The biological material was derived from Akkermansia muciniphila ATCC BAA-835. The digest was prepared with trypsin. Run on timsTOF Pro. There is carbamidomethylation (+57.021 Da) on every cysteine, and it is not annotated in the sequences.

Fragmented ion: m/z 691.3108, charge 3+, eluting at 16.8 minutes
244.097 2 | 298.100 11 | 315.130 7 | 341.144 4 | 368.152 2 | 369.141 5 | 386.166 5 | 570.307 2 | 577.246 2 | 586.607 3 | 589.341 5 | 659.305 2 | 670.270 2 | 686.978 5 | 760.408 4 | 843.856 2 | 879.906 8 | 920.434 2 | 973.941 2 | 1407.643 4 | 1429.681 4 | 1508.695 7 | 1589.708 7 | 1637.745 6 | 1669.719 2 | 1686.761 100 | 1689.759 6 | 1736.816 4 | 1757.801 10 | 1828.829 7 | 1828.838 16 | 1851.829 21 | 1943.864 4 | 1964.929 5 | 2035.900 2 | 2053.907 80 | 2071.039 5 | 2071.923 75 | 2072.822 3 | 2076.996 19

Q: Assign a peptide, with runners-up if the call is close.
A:
1. QDAAPCLCHVCGNPFAVR | 0.99

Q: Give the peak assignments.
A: 298.10 is b3-17 | 315.13 is b3 | 368.15 is b4-18 | 369.14 is b4-17 | 386.17 is b4 | 586.61 is y15^3 | 589.34 is y5 | 760.41 is y7 | 920.43 is y8 | 1429.68 is y12 | 1589.71 is y13 | 1686.76 is y14 | 1757.80 is y15 | 1828.84 is y16 | 1943.86 is y17 | 2071.92 is precursor